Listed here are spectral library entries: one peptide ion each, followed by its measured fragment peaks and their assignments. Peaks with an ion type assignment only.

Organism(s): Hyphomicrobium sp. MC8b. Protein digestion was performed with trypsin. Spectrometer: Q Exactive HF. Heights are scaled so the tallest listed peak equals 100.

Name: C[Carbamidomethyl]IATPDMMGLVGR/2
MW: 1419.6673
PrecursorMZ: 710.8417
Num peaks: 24
112.087 1 imm(R-NH3)
133.043 12 a1
171.113 1 internal-GL
173.091 4 internal-AT
175.119 6 y1
213.087 2 internal-PD
232.139 4 y2
246.127 100 a2
256.111 1 b2-H2O
274.122 29 b2
302.154 2 internal-MGL
344.126 2 internal-PDM
345.159 20 b3
428.193 1 b4-H2O
488.240 2 y9²⁺
501.313 5 y5
632.352 6 y6
645.271 2 internal-PDMMGL
763.396 29 y7
878.420 6 y8
975.475 58 y9
1076.523 12 y10
1129.550 6 y11-H2O
1147.560 29 y11
Certainty: high

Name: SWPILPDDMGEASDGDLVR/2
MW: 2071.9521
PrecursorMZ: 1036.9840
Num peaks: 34
159.092 3 imm(W)
175.119 10 y1
183.149 52 internal-PI-CO
211.144 66 internal-PI
213.087 2 internal-PD
246.124 13 a2
274.118 30 b2
274.188 1 y2
324.228 21 internal-PIL
328.114 7 internal-PDD
353.159 6 b3-H2O
371.171 16 b3
387.271 19 y3
456.260 2 a4
466.245 3 b4-H2O
484.257 5 b4
559.320 35 y5
569.344 4 a5
579.327 2 b5-H2O
597.341 2 b5
674.348 6 y6
738.822 6 y14²⁺
795.353 4 y15²⁺
961.471 5 y9
1018.478 15 y10
1149.518 22 y11
1264.547 20 y12
1379.577 7 y13
1458.618 5 y14-H2O
1476.628 100 y14
1572.690 1 y15-NH3
1589.716 13 y15
1702.793 2 y16
1799.871 4 y17
Certainty: high

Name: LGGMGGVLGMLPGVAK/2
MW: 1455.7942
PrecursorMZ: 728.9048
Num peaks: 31
104.053 14 imm(M)
129.102 30 y1-H2O
130.086 5 y1-NH3
143.118 5 a2
147.113 9 y1
155.081 11 internal-PG
171.113 18 b2
183.148 9 internal-LP-CO
185.165 8 internal-VL-CO
189.069 4 internal-GM
200.140 6 a3
211.144 5 internal-LP
213.159 4 internal-VL
214.118 5 internal-GGV
218.150 19 y2
228.134 41 b3
246.091 5 internal-GGM
254.149 18 internal-PGV
268.166 5 internal-LPG
270.182 5 internal-GVL
302.154 6 internal-LGM
317.219 6 y3
325.186 19 internal-PGVA
374.240 4 y4
455.205 4 b6-H2O
471.292 100 y5
554.272 6 b7-H2O
584.378 11 y6
772.440 25 y8
885.523 23 y9
1098.642 9 y12
Certainty: high

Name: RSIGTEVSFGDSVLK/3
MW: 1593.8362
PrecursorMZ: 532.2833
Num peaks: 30
112.087 5 imm(R-NH3)
120.081 84 imm(F)
129.102 54 y1-H2O
130.086 20 y1-NH3
147.113 26 y1
183.113 11 internal-SI-H2O
187.108 12 internal-VS
201.125 7 internal-SI
207.112 28 internal-SF-CO
215.139 17 y4-NH3²⁺
235.108 9 internal-SF
260.087 9 internal-GDS
260.197 20 y2
357.223 4 b3
359.158 9 internal-GDSV
407.157 8 internal-SFGD
414.248 9 b4
446.298 12 y4
487.301 4 a5
497.283 22 b5-H2O
515.295 29 b5
616.341 44 a6
618.343 31 y6
644.335 100 b6
715.412 10 a7
743.405 11 b7
765.418 12 y7
812.434 15 b8-H2O
830.437 9 b8
852.450 18 y8
Certainty: fairly high